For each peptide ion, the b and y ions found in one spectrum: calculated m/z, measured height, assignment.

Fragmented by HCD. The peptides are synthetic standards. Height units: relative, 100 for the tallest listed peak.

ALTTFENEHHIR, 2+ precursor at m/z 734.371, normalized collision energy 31
x 175.119; y 57; id y1
x 185.128; y 57; id b2
x 286.176; y 14; id b3
x 288.203; y 29; id y2
x 425.262; y 43; id y3
x 541.262; y 36; id y8²⁺
x 562.321; y 43; id y4
x 591.786; y 50; id y9²⁺
x 642.310; y 100; id y10²⁺
x 691.363; y 21; id y5
x 698.852; y 29; id y11²⁺
x 805.406; y 50; id y6
x 906.420; y 7; id b8
x 934.449; y 86; id y7
x 1081.517; y 64; id y8
x 1182.565; y 57; id y9
x 1283.613; y 57; id y10
x 1293.622; y 7; id b11

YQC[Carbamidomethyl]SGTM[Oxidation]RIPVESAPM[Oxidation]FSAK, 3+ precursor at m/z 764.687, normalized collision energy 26
x 147.113; y 9; id y1
x 292.129; y 71; id b2
x 348.673; y 3; id y6²⁺
x 452.160; y 15; id b3
x 500.702; y 9; id b8²⁺
x 557.244; y 18; id b9²⁺
x 590.289; y 18; id y11²⁺
x 605.771; y 9; id b10²⁺
x 655.305; y 9; id b11²⁺
x 696.339; y 24; id y6
x 719.826; y 6; id b12²⁺
x 767.376; y 6; id y7
x 848.923; y 6; id y15²⁺
x 854.408; y 12; id y8
x 877.434; y 15; id y16²⁺
x 920.950; y 32; id y17²⁺
x 983.450; y 18; id y9
x 1000.966; y 100; id y18²⁺
x 1113.482; y 15; id b9
x 1179.571; y 35; id y11

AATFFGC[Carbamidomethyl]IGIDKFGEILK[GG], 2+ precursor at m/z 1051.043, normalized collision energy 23
x 244.129; y 4; id b3
x 261.156; y 100; id y1
x 374.240; y 86; id y2
x 391.198; y 8; id b4
x 487.324; y 25; id y3
x 538.266; y 8; id b5
x 616.366; y 5; id y4
x 673.388; y 16; id y5
x 755.318; y 6; id b7
x 807.885; y 9; id b15²⁺
x 820.456; y 12; id y6
x 855.948; y 13; id y14²⁺
x 864.427; y 17; id b16²⁺
x 868.402; y 17; id b8
x 920.969; y 8; id b17²⁺
x 925.424; y 7; id b9
x 929.482; y 12; id y15²⁺
x 948.551; y 14; id y7
x 980.006; y 11; id y16²⁺
x 1038.508; y 12; id b10
x 1063.578; y 32; id y8
x 1176.662; y 7; id y9
x 1233.684; y 54; id y10
x 1346.768; y 11; id y11
x 1428.698; y 12; id b13
x 1563.820; y 19; id y13
x 1614.762; y 14; id b15
x 1727.846; y 27; id b16
x 1840.930; y 24; id b17

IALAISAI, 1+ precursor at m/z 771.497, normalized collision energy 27
x 185.128; y 11; id b2
x 203.139; y 3; id y2
x 290.171; y 6; id y3
x 298.213; y 33; id b3
x 369.250; y 100; id b4
x 403.255; y 6; id y4
x 474.292; y 3; id y5
x 482.334; y 18; id b5
x 569.366; y 7; id b6
x 587.376; y 2; id y6
x 640.403; y 7; id b7

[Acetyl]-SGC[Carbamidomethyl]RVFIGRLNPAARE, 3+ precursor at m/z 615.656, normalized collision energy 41
x 148.060; y 79; id y1
x 304.162; y 11; id y2
x 446.236; y 16; id y4
x 492.273; y 37; id y9²⁺
x 503.203; y 27; id b4
x 538.277; y 18; id b9²⁺
x 543.289; y 100; id y5
x 548.815; y 21; id y10²⁺
x 602.271; y 32; id b5
x 622.349; y 53; id y11²⁺
x 651.840; y 85; id b11²⁺
x 657.331; y 39; id y6
x 671.883; y 45; id y12²⁺
x 700.367; y 27; id b12²⁺
x 735.885; y 55; id b13²⁺
x 749.340; y 52; id b6
x 770.416; y 32; id y7
x 771.404; y 37; id b14²⁺
x 862.424; y 31; id b7

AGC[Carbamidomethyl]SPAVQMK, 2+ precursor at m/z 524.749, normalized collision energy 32
x 129.066; y 15; id b2
x 147.113; y 8; id y1
x 278.153; y 8; id y2
x 289.096; y 27; id b3
x 337.189; y 15; id y6²⁺
x 376.129; y 4; id b4
x 380.705; y 3; id y7²⁺
x 406.212; y 27; id y3
x 460.720; y 6; id y8²⁺
x 505.280; y 11; id y4
x 576.317; y 10; id y5
x 643.287; y 2; id b7
x 673.370; y 100; id y6
x 760.402; y 51; id y7
x 920.433; y 6; id y8
x 977.454; y 4; id y9

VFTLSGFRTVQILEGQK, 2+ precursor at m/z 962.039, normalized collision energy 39
x 147.113; y 100; id y1
x 247.144; y 78; id b2
x 332.193; y 86; id y3
x 348.192; y 54; id b3
x 461.235; y 34; id y4
x 574.320; y 21; id y5
x 1009.547; y 35; id b9
x 1108.615; y 34; id b10
x 1236.674; y 53; id b11
x 1349.758; y 37; id b12
x 1462.801; y 38; id y13
x 1591.884; y 35; id b14
x 1676.933; y 22; id y15